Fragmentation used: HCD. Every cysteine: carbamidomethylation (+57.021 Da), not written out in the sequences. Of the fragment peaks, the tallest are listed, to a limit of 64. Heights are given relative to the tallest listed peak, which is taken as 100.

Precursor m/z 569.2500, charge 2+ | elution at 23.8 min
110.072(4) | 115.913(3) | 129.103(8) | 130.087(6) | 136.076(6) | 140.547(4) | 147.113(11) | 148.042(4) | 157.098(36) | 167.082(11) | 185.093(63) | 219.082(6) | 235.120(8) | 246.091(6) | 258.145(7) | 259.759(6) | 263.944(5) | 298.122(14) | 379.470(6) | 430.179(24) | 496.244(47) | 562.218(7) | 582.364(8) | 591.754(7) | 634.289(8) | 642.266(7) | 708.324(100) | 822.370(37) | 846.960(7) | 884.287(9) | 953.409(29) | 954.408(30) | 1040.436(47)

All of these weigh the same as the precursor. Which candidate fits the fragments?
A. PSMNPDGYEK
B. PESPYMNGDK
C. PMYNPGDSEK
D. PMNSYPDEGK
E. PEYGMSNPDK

A fits best. Matched b and y ions stand at 9 for A, 2 for B, 2 for C, 4 for D and 2 for E.

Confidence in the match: high
Explained peaks: 129.103 = y1-H2O; 130.087 = y1-NH3; 136.076 = imm Y; 147.113 = y1; 157.098 = a2; 167.082 = b2-H2O; 185.093 = b2; 219.082 = int SM; 246.091 = int MN; 258.145 = y2-H2O; 298.122 = b3-H2O; 430.179 = b4; 496.244 = y4; 562.218 = int PDGYE; 642.266 = b6; 708.324 = y6; 822.370 = y7; 953.409 = y8; 954.408 = y8 isotope; 1040.436 = y9